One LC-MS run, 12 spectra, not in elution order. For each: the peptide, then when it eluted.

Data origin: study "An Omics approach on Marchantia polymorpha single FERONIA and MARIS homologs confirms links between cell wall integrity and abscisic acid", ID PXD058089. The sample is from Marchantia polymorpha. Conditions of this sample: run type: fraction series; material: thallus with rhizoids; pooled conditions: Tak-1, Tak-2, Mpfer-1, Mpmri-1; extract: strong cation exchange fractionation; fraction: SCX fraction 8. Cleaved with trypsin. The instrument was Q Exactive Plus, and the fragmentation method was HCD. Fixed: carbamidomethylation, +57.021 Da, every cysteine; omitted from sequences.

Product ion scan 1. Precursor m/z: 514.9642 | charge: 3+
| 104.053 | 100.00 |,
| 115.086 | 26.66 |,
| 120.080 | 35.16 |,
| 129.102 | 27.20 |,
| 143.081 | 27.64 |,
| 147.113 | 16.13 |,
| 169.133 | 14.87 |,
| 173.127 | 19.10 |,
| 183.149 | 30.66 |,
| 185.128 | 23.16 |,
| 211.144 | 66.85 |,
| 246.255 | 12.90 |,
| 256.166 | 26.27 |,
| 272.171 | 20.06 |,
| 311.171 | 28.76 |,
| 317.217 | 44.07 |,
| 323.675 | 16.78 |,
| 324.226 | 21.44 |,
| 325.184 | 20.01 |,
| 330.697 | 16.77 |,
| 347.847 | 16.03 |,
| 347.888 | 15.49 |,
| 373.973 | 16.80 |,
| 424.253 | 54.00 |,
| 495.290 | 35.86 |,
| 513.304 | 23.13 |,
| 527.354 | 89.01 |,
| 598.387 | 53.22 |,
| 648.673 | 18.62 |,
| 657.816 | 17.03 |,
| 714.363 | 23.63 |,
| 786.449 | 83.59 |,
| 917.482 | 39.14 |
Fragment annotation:
147.113 y1
317.217 y3
527.354 y5
598.387 y6
786.449 y8
917.482 y9
143.081 b2
256.166 b3
513.304 b6
129.102 y1-H2O
495.290 b6-H2O
115.086 a2
183.149 internal-PL-CO
185.128 internal-AL
211.144 internal-PL
324.226 internal-PLL
104.053 immonium M
Putative peptide: AALASVIMGMAPLLGK
How sure: confident, 99%
Retention time: 97.7 min

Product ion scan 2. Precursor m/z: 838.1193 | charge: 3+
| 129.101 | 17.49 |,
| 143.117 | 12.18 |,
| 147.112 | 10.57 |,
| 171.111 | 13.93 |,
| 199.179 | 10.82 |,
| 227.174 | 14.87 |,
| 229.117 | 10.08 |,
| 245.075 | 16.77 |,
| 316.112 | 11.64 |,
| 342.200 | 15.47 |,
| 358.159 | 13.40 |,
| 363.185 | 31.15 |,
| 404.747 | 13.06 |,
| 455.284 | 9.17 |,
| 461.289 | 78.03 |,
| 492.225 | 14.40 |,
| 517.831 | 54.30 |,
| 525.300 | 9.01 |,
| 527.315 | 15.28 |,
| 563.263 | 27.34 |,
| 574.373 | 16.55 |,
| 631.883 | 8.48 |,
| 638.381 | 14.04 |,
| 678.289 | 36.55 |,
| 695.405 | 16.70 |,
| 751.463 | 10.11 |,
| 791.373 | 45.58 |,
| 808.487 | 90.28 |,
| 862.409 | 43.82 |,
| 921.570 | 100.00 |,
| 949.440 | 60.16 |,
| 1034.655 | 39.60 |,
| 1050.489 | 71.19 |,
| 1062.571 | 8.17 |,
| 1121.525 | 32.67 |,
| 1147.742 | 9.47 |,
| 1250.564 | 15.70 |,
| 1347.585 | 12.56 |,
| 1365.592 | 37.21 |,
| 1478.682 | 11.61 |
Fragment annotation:
147.112 y1
363.185 y3
492.225 y4
563.263 y5
678.289 y6
791.373 y7
862.409 y8
949.440 y9
1050.489 y10
1121.525 y11
1250.564 y12
1365.592 y13
1478.682 y14
171.111 b2
527.315 b5
695.405 b7
808.487 b8
404.747 b8²⁺
921.570 b9
461.289 b9²⁺
1034.655 b10
517.831 b10²⁺
1147.742 b11
574.373 b11²⁺
631.883 b12²⁺
129.101 y1-H2O
1347.585 y13-H2O
143.117 a2
199.179 internal-IL-CO
227.174 internal-IL
229.117 internal-LD
245.075 internal-DE
316.112 internal-DEA
342.200 internal-LLD
358.159 internal-LDE
455.284 internal-LLLD
Putative peptide: AVLKDPAILLLDEATSALDAESEK
How sure: confident, 99%
Retention time: 98.0 min

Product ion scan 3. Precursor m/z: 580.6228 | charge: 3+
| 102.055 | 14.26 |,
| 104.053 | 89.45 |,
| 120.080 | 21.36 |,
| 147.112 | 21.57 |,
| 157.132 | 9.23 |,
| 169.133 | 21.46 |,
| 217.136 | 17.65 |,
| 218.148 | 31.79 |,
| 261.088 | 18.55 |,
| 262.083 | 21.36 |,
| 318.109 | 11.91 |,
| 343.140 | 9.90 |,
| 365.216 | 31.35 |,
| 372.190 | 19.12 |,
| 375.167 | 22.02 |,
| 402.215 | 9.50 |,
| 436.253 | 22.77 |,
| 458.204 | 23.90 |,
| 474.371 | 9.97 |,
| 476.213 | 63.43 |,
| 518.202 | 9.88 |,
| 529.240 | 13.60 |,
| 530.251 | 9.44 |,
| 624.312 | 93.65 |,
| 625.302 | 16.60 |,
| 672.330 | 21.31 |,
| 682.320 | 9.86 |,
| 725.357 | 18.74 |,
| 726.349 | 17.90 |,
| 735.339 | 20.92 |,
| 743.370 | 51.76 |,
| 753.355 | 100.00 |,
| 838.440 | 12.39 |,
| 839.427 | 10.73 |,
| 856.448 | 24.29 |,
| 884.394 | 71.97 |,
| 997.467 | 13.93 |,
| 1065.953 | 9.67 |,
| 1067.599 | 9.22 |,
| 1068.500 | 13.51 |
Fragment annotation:
147.112 y1
218.148 y2
365.216 y3
436.253 y4
624.312 y6
753.355 y7
884.394 y8
262.083 b2
375.167 b3
476.213 b4
672.330 b6
743.370 b7
856.448 b8
735.339 y7-H2O
458.204 b4-H2O
725.357 b7-H2O
726.349 b7-NH3
838.440 b8-H2O
839.427 b8-NH3
261.088 internal-ME
318.109 internal-MEG
102.055 immonium E
104.053 immonium M
120.080 immonium F
Putative peptide: M[Oxidation]NLTPVALMEGMAFAK
How sure: confident, 99%
Retention time: 94.4 min

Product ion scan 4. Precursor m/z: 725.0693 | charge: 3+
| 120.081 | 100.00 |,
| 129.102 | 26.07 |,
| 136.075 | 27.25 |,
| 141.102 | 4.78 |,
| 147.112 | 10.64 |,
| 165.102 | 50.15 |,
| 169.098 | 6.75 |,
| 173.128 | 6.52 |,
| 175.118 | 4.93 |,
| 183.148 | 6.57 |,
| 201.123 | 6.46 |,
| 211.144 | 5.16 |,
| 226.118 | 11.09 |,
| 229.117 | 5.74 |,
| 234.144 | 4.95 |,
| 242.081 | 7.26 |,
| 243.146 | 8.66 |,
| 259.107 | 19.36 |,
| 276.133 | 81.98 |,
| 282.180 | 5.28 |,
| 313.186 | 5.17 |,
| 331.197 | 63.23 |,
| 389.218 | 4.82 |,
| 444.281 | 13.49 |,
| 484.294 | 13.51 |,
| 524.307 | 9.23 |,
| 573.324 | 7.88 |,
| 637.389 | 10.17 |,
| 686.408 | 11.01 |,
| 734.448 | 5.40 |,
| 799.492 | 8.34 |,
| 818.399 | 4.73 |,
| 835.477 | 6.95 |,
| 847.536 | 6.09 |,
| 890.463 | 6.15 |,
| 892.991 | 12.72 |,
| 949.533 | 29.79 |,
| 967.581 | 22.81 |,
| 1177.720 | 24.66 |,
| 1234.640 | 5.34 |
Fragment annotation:
147.112 y1
234.144 y2
331.197 y3
444.281 y4
573.324 y5
686.408 y6
799.492 y7
967.581 y9
484.294 y9²⁺
1177.720 y11
835.477 y15²⁺
892.991 y16²⁺
949.533 y17²⁺
276.133 b2
389.218 b3
129.102 y1-H2O
313.186 y3-H2O
259.107 b2-NH3
141.102 internal-PA-CO
169.098 internal-PA
183.148 internal-PL-CO
201.123 internal-ID-CO
211.144 internal-PL
229.117 internal-ID
243.146 internal-NK
282.180 internal-LPA
524.307 internal-PAILE
637.389 internal-PAILEI
120.081 immonium F
136.075 immonium Y
Putative peptide: FQIDSYNKPLPAILEIPSK
How sure: confident, 99%
Retention time: 86.6 min

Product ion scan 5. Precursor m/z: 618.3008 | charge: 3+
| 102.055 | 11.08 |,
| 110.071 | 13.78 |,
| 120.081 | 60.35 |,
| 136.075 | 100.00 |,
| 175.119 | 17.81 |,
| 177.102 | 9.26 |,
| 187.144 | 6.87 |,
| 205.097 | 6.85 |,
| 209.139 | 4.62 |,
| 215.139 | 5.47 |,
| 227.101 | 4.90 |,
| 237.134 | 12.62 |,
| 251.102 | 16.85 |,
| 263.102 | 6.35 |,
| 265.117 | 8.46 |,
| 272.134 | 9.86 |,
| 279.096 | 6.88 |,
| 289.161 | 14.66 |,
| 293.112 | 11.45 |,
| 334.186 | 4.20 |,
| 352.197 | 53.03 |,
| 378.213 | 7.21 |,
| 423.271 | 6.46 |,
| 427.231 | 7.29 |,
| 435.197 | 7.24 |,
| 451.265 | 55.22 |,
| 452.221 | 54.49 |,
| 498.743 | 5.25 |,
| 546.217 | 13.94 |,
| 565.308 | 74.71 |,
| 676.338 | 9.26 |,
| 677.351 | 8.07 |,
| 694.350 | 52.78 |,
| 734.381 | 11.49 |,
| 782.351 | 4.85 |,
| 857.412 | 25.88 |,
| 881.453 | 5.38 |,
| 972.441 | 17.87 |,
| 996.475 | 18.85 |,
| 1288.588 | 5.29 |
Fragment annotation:
175.119 y1
289.161 y2
452.221 y3
565.308 y4
694.350 y5
857.412 y6
972.441 y7
215.139 b2
352.197 b3
451.265 b4
734.381 b7
881.453 b8
996.475 b9
498.743 b9²⁺
1288.588 b11
272.134 y2-NH3
435.197 y3-NH3
676.338 y5-H2O
334.186 b3-H2O
187.144 a2
423.271 a4
177.102 internal-GF-CO
205.097 internal-GF
209.139 internal-HV-CO
227.101 internal-PE
237.134 internal-HV
251.102 internal-DY-CO
263.102 internal-FD
265.117 internal-YE-CO
279.096 internal-DY
293.112 internal-YE
546.217 internal-PEGFD
102.055 immonium E
110.071 immonium H
120.081 immonium F
136.075 immonium Y
Putative peptide: TIHVPEGFDYELYNR
How sure: confident, 99%
Retention time: 79.0 min

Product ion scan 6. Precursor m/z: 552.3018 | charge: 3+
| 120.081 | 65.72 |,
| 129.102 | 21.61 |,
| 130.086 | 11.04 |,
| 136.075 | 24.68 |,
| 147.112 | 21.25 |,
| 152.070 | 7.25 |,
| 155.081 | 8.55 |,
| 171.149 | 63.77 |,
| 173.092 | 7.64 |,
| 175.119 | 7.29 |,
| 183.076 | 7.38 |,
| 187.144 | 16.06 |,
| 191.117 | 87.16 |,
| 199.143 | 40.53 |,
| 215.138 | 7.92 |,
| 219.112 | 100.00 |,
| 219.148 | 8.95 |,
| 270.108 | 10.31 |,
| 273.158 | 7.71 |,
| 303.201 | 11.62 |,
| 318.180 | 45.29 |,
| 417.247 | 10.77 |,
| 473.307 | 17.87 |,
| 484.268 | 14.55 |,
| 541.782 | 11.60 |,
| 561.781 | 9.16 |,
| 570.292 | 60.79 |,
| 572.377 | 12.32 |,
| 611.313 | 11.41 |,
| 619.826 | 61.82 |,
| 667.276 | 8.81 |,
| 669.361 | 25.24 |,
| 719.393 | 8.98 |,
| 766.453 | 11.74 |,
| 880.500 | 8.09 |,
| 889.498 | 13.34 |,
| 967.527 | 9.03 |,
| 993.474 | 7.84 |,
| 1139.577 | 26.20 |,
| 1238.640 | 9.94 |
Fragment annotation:
147.112 y1
303.201 y3
473.307 y5
572.377 y6
766.453 y8
880.500 y9
967.527 y10
484.268 y10²⁺
541.782 y11²⁺
1139.577 y12
570.292 y12²⁺
1238.640 y13
619.826 y13²⁺
669.361 y14²⁺
219.112 b2
318.180 b3
417.247 b4
129.102 y1-H2O
130.086 y1-NH3
561.781 y12-NH3²⁺
191.117 a2
171.149 internal-VV-CO
199.143 internal-VV
120.081 immonium F
Putative peptide: AFVVVGDSNGHVGLGVK
How sure: confident, 99%
Retention time: 71.9 min

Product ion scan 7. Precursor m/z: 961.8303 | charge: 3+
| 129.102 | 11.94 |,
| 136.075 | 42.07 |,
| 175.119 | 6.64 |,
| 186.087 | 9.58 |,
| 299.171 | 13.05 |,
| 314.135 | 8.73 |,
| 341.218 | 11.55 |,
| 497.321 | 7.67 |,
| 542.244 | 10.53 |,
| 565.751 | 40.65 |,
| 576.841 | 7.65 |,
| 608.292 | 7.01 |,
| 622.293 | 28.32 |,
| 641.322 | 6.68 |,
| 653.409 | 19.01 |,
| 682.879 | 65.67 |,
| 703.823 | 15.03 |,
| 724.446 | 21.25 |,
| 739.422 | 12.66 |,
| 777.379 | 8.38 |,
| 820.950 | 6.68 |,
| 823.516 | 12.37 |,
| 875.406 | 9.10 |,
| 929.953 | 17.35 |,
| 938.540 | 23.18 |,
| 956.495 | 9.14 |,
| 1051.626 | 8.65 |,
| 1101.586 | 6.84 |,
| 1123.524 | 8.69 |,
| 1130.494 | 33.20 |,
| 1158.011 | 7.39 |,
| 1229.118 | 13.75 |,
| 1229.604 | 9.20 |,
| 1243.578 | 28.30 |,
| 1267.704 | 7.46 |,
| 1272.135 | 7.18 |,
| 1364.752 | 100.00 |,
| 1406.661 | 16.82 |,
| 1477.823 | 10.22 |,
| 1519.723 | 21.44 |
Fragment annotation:
341.218 y3
497.321 y4
653.409 y6
724.446 y7
823.516 y8
938.540 y9
1051.626 y10
576.841 y11²⁺
1267.704 y12
1364.752 y13
682.879 y13²⁺
1477.823 y14
739.422 y14²⁺
820.950 y15²⁺
1229.118 y22²⁺
186.087 b2
299.171 b3
1130.494 b10
565.751 b10²⁺
1243.578 b11
622.293 b11²⁺
703.823 b12²⁺
1519.723 b13
1272.135 b23²⁺
129.102 y1-H2O
314.135 internal-PDT
542.244 internal-PDTID
136.075 immonium Y
Putative peptide: NALKNESDEEIYLPDTIDVAGVRPPK
How sure: confident, 99%
Retention time: 80.6 min

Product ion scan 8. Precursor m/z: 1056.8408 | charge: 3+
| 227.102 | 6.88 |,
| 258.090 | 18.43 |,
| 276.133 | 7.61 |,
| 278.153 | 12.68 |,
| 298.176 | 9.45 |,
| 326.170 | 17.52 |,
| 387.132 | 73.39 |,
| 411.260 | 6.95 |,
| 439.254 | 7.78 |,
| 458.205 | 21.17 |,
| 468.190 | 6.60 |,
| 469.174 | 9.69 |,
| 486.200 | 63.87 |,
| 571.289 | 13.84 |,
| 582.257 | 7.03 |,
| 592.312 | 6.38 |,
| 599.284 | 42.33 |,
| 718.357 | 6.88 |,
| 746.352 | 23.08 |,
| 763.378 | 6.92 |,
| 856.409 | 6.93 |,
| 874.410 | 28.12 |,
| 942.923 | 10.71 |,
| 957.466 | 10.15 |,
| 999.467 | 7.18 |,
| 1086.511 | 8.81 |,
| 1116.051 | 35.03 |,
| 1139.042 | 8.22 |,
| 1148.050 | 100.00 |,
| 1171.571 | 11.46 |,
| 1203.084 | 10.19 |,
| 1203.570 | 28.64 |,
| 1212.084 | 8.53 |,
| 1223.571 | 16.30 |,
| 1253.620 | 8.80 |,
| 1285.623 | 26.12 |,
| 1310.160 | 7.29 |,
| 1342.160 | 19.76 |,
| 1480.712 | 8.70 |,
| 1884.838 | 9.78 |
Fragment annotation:
278.153 y2
592.312 y5
957.466 y8
1086.511 y9
1223.571 y10
1480.712 y13
1884.838 y17
942.923 y17²⁺
999.467 y18²⁺
1148.050 y21²⁺
1212.084 y22²⁺
1285.623 y23²⁺
1342.160 y24²⁺
258.090 b2
387.132 b3
486.200 b4
599.284 b5
746.352 b6
874.410 b7
1171.571 b10
1116.051 y21-CH4SO²⁺
1139.042 y21-H2O²⁺
1203.084 y22-H2O²⁺
1203.570 y22-NH3²⁺
1253.620 y23-CH4SO²⁺
1310.160 y24-CH4SO²⁺
468.190 b4-H2O
458.205 a4
571.289 a5
718.357 a6
227.102 internal-PE
276.133 internal-FQ
298.176 internal-PSL
326.170 internal-PEV
411.260 internal-PSLI
439.254 internal-PEVL
Putative peptide: CPEVLFQPSLIGM[Oxidation]EASGIHETTYNSIMK
How sure: confident, 99%
Retention time: 88.0 min

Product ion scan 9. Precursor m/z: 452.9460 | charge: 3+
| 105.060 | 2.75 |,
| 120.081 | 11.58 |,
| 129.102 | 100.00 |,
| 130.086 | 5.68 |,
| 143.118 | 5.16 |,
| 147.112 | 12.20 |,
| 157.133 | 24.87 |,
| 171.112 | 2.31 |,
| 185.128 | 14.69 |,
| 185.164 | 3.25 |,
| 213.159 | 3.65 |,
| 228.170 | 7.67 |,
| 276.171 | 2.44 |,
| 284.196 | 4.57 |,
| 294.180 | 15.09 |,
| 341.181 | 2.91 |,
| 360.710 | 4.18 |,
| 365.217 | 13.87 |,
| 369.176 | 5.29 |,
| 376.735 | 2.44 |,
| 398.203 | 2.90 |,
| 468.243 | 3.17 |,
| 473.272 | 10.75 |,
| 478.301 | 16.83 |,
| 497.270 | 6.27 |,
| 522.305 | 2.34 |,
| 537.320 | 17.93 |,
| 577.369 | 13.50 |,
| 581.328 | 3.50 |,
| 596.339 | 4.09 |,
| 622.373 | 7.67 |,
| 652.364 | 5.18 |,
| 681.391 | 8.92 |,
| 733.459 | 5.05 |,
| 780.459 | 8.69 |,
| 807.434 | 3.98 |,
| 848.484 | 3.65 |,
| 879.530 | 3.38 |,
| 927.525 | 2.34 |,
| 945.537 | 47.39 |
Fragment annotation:
147.112 y1
294.180 y2
365.217 y3
478.301 y4
577.369 y5
733.459 y7
848.484 y8
945.537 y9
473.272 y9²⁺
537.320 y10²⁺
622.373 y12²⁺
185.128 b2
284.196 b3
681.391 b7
780.459 b8
879.530 b9
129.102 y1-H2O
130.086 y1-NH3
276.171 y2-H2O
927.525 y9-H2O
157.133 a2
143.118 internal-AV-CO
171.112 internal-AV
185.164 internal-VL-CO
213.159 internal-VL
228.170 internal-VK
341.181 internal-KPD
369.176 internal-PDGV
398.203 internal-KPDG
468.243 internal-PDGVV
581.328 internal-PDGVVL
120.081 immonium F
Putative peptide: LAVKPDGVVLAFK
How sure: confident, 99%
Retention time: 76.1 min

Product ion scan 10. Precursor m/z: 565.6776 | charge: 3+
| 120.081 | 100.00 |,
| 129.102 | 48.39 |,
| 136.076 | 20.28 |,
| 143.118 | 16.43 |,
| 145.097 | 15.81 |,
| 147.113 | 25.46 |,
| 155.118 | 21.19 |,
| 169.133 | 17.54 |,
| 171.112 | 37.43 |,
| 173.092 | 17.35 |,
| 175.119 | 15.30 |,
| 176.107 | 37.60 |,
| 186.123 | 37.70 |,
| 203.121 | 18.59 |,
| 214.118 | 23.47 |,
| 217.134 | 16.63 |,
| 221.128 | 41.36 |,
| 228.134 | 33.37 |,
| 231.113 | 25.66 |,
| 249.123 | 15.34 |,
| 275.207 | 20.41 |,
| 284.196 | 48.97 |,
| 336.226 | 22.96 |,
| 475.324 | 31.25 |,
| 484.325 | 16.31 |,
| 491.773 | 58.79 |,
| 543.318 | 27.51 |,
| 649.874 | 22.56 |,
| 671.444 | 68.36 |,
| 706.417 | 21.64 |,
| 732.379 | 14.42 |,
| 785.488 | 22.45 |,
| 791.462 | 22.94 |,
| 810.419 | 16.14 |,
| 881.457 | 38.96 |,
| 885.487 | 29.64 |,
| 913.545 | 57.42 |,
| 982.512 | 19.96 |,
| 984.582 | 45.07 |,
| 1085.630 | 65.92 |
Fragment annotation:
147.113 y1
275.207 y2
475.324 y4
671.444 y6
336.226 y6²⁺
785.488 y7
913.545 y9
984.582 y10
1085.630 y11
543.318 y11²⁺
649.874 y13²⁺
706.417 y14²⁺
791.462 y16²⁺
171.112 b2
284.196 b3
129.102 y1-H2O
143.118 a2
145.097 internal-TA-CO
173.092 internal-TA
186.123 internal-NV-CO
214.118 internal-NV
228.134 internal-LN
Putative peptide: LGLLNVTAGANPVSIKK
How sure: confident, 99%
Retention time: 77.3 min

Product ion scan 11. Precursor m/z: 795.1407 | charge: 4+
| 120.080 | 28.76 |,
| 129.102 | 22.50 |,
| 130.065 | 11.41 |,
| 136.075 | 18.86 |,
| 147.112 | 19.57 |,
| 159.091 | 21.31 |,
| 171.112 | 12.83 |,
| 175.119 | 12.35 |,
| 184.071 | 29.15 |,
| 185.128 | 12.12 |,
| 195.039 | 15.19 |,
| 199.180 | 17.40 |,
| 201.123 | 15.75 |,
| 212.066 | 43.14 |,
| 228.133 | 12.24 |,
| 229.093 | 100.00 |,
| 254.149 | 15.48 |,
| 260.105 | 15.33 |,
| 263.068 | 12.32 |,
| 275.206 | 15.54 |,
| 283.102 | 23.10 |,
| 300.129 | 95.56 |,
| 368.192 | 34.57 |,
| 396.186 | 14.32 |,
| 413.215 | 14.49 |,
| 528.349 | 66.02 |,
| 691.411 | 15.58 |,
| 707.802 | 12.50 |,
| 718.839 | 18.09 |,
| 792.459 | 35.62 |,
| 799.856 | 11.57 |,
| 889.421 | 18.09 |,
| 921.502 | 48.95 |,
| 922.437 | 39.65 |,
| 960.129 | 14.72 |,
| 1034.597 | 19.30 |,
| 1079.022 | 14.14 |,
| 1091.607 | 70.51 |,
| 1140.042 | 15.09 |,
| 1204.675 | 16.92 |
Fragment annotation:
147.112 y1
275.206 y2
528.349 y5
691.411 y6
792.459 y7
921.502 y8
1091.607 y10
1140.042 y20²⁺
889.421 y23³⁺
922.437 y24³⁺
960.129 y25³⁺
229.093 b2
300.129 b3
413.215 b4
799.856 b14²⁺
129.102 y1-H2O
212.066 b2-NH3
283.102 b3-NH3
396.186 b4-NH3
171.112 internal-IG
185.128 internal-AI
228.133 internal-NI
254.149 internal-PGV
260.105 internal-VC
263.068 internal-DM[Oxidation]
120.080 immonium F
136.075 immonium Y
Putative peptide: NNAIVCNIGHFDNEIDM[Oxidation]LGLETYPGVKK
How sure: confident, 99%
Retention time: 87.5 min

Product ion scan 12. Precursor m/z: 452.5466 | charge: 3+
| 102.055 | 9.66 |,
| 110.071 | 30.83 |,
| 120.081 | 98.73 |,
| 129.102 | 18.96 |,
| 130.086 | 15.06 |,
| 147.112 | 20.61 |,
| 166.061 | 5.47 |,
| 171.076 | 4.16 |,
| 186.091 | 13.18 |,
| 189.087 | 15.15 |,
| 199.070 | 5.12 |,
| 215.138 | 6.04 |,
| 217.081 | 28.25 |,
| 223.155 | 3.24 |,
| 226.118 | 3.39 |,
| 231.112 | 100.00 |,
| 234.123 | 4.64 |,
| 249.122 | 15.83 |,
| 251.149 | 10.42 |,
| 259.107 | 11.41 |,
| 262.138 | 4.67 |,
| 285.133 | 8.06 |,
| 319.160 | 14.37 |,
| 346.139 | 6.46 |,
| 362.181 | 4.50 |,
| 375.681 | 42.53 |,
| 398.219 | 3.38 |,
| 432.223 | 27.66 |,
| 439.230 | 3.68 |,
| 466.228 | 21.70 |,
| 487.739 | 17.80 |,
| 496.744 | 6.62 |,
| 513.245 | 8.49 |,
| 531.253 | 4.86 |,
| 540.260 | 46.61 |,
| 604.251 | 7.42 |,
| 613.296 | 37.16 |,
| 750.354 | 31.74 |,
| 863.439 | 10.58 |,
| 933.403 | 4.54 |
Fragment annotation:
147.112 y1
262.138 y2
319.160 y3
466.228 y4
613.296 y5
750.354 y6
375.681 y6²⁺
863.439 y7
432.223 y7²⁺
496.744 y8²⁺
540.260 y9²⁺
129.102 y1-H2O
130.086 y1-NH3
487.739 y8-H2O²⁺
531.253 y9-H2O²⁺
259.107 b2-H2O
346.139 b3-H2O
102.055 a1
249.122 a2
189.087 internal-SE-CO
199.070 internal-SE-H2O
217.081 internal-SE
223.155 internal-IH-CO
251.149 internal-IH
285.133 internal-HF
398.219 internal-IHF
110.071 immonium H
120.081 immonium F
Putative peptide: EFSEIHFFGDK
How sure: confident, 99%
Retention time: 76.5 min